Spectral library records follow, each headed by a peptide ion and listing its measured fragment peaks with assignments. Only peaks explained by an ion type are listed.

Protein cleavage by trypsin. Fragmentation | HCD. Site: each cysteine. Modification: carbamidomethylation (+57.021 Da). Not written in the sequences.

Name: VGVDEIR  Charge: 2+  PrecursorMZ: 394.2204
72.082, 100 (imm. V)
86.097, 33 (imm. L/I)
688.362, 27 (y6)
532.273, 12 (y4)
175.119, 12 (y1)
129.102, 10 (a2)
157.097, 10 (b2)
288.203, 9 (y2)
631.341, 7 (y5)
417.245, 5 (y3)
84.045, 4 (imm. E-H2O)
158.091, 2 (y1-NH3)
88.040, 2 (imm. D)
245.077, 2 (internal-DE)
102.055, 2 (imm. E)
271.174, 1 (y2-NH3)
272.124, 1 (internal-GVD)
Reliability: 99%

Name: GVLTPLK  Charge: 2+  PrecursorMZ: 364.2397
86.097, 100 (imm. L/I)
129.103, 97 (a2)
72.082, 38 (imm. V)
357.250, 33 (y3)
70.066, 32 (imm. P)
147.113, 17 (y1)
187.144, 17 (internal-LT-CO)
157.097, 16 (b2)
571.383, 9 (y5)
215.139, 9 (internal-LT)
458.299, 9 (y4)
183.149, 9 (internal-PL-CO)
84.082, 8 (imm. K-NH3)
197.129, 8 (internal-LT-H2O)
211.144, 7 (internal-PL)
130.087, 6 (y1-NH3)
260.197, 6 (y2)
553.371, 5 (y5-H2O)
74.061, 4 (imm. T)
294.181, 3 (internal-LTP-H2O)
468.284, 2 (b5)
171.113, 2 (internal-TP-CO)
312.192, 2 (internal-LTP)
440.287, 2 (y4-H2O)
339.240, 2 (y3-H2O)
199.108, 1 (internal-TP)
270.181, 1 (b3)
101.108, 1 (imm. K)
Reliability: 98%